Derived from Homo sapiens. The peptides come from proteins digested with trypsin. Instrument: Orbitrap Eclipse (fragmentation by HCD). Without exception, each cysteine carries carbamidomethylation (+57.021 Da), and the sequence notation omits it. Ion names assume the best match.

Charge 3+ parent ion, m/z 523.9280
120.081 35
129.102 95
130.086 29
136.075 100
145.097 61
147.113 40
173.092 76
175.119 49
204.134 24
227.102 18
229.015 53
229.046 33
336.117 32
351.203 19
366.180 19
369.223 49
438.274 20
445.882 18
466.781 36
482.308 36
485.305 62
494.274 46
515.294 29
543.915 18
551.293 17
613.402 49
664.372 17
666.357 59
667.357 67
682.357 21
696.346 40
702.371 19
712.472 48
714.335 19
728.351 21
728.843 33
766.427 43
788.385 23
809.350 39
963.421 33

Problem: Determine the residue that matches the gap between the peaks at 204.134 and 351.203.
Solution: Delta = 147.069; match: phenylalanine (F) (residue mass 147.068).

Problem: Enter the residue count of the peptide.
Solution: It has 14 residues.

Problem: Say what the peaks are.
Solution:
| m/z | ion |
|---|---|
| 147.113 | y1 |
| 204.134 | y2 |
| 351.203 | y3 |
| 809.350 | y7 |
| 963.421 | y9 |
| 494.274 | b4 |
| 664.372 | b6 |
| 129.102 | y1-H2O |
| 130.086 | y1-NH3 |
| 227.102 | b2-NH3 |
| 120.081 | imm. F |

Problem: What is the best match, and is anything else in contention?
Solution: KDHLIGPNDNDFGK
Confidence: 99%

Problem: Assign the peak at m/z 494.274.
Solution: m/z 494.274 is identified as b4, representing the first 4 residues (KDHL), charge 1+.